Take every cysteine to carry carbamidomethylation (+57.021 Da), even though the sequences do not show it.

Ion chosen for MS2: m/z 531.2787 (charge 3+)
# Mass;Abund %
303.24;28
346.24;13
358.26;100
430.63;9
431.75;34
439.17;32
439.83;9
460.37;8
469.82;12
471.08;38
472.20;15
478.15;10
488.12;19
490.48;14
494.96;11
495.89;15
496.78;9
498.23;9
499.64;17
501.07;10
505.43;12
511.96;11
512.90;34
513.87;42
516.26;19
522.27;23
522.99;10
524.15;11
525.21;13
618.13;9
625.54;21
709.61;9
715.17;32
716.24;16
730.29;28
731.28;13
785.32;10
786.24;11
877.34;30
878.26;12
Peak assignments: 358.26 -> y6++; 431.75 -> y7++; 439.17 -> b7++; 525.21 -> p-H2O+++; 618.13 -> y5+; 715.17 -> y6+; 716.24 -> y6+ 13C; 730.29 -> b6+; 731.28 -> b6+ 13C; 877.34 -> b7+; 878.26 -> b7+ 13C
Likeliest peptide: RIFPSEFPQDTVR
Posterior probability: 99%
Alternative assignments: -
Chemical formula: C72H110N20O21
Theoretical neutral mass: 1590.8154 Da
Explained intensity: 41%
Backbone bonds with an ion: 3 of 12
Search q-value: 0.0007
Observed mass: 1590.814 Da

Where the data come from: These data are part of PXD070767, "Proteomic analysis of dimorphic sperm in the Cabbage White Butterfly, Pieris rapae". The biological material was derived from Pieris rapae rapae. Sperm from ejaculatory duct separated by panning in PBS with protease inhibitor, pelleted; tryptic peptides on 50 cm PepMap C18, 240 min gradient, Orbitrap Fusion Lumos DDA positive mode, CID MS2; label-free quantification in Proteome Discoverer 2.4. Conditions of this sample: health: wild-caught adult male. Proteolytic enzyme: trypsin. The instrument was Orbitrap Fusion Lumos, and the fragmentation method was CID. Low-resolution MS/MS; allow 0.5 m/z on fragment masses.